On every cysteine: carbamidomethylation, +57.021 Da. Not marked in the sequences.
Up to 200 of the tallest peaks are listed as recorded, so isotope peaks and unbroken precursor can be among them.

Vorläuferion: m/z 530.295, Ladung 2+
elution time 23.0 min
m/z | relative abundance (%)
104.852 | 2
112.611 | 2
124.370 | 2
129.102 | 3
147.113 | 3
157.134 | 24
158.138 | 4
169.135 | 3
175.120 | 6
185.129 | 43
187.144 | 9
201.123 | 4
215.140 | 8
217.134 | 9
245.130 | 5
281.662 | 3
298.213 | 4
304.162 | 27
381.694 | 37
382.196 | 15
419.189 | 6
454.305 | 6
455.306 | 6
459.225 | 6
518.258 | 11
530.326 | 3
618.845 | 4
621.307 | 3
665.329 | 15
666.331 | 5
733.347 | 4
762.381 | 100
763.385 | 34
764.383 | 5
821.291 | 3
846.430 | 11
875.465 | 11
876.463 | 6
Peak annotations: [(175.12, "y1+"), (304.16, "y2+"), (419.19, "y3+"), (518.26, "y4+"), (665.33, "y5+"), (762.38, "y6+"), (381.69, "y6++"), (875.47, "y7+"), (185.13, "b2+"), (298.21, "b3+"), (157.13, "a2+"), (217.13, "internal PF-CO"), (245.13, "internal PF"), (459.23, "internal PFVD"), (158.14, "a2+ isotope"), (382.20, "y6++ isotope"), (666.33, "y5+ isotope"), (763.39, "y6+ isotope"), (764.38, "y6+ 2nd isotope"), (876.46, "y7+ isotope")]
Possible peptides:
#1 ALLPFVDER, probability 0.99
PTMs: none | Elemental formula: C49H78N12O14 | Theoretical neutral mass: 1058.5760 Da | Explained intensity: 83% | Taxon: Homo sapiens | Observed mass: 1058.575 Da | Residues whose order the peaks leave open: A1-L2

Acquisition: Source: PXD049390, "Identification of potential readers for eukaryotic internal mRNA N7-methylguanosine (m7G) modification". The specimen is from Homo sapiens. Proteins were subjected to digestion with trypsin. MS instrument: Orbitrap Fusion Lumos.